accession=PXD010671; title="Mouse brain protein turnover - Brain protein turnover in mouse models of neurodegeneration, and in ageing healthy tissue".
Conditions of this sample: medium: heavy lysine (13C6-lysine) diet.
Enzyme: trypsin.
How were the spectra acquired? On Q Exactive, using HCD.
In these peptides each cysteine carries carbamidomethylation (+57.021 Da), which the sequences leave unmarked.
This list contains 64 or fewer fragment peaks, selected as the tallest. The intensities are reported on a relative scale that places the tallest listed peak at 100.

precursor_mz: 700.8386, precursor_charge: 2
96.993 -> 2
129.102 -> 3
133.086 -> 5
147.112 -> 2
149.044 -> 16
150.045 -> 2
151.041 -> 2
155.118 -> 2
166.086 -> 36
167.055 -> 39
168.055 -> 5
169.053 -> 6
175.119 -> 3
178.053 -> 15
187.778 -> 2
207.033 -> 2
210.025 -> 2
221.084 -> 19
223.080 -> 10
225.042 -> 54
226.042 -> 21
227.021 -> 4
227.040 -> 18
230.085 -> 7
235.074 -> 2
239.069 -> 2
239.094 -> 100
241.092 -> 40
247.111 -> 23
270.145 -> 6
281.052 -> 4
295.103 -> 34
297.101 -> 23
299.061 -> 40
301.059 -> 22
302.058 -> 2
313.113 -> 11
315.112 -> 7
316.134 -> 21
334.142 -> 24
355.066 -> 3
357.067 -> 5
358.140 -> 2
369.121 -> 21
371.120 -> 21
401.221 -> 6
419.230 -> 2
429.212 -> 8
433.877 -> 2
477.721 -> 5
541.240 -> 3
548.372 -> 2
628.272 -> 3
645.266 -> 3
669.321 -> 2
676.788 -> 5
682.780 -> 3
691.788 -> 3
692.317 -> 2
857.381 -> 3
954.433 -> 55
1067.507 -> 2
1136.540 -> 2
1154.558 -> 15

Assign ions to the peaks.
147.11	y1 +K
541.24	y4 +CAY
628.27	y5 +S
857.38	y7 +TQ
954.43	y8 +P
477.72	y8^2+
1067.51	y9 +L
1154.56	y10 +S
247.11	b2 +VM[Oxidation]
334.14	b3 +S
129.10	y1-H2O
1136.54	y10-H2O
270.15	b3-CH4SO
316.13	b3-H2O
429.21	b4-H2O
692.32	precursor-NH3^2+
645.27	internal PTQSCA

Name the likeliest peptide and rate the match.
VM[Oxidation]SLPTQSCAYK (good)

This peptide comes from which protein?
Syntaxin-binding protein 5 (Stxbp5, Q8K400), residues 926 to 937.

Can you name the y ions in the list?
y1, y4, y5, y7, y8, y9 and y10.

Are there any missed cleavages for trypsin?
It has none.

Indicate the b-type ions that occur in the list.
b2 and b3.